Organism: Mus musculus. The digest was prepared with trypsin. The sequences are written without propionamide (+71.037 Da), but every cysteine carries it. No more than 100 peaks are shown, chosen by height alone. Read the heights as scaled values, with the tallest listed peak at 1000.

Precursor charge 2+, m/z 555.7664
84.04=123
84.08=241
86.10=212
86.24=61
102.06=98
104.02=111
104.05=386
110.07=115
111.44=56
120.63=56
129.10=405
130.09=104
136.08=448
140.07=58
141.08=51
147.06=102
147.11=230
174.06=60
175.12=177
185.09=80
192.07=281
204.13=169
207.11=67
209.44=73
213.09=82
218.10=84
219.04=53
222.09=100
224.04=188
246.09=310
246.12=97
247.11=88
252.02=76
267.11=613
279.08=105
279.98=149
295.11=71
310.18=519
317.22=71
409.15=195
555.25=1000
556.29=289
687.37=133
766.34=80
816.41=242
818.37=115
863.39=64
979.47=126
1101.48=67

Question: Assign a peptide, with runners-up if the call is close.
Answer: MYENQQLGK - 99%

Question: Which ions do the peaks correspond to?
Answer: 84.04 is Imm-E-H2O; 84.08 is Imm-K-NH3; 86.10 is Imm-L/I; 102.06 is Imm-E; 104.05 is Imm-M; 129.10 is y1-H2O; 130.09 is y1-NH3; 136.08 is Imm-Y; 147.11 is y1; 204.13 is y2; 267.11 is a2; 295.11 is b2; 317.22 is y3; 687.37 is y6; 816.41 is y7; 979.47 is y8

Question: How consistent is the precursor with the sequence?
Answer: theoretical_mz=555.7660; error=+0.6 ppm.

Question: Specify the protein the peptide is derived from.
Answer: Unconventional myosin-IXb (Myo9b, Q9QY06), residues 202 to 210.

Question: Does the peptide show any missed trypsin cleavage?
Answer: Missed cleavages: none.

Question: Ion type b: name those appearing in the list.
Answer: b2.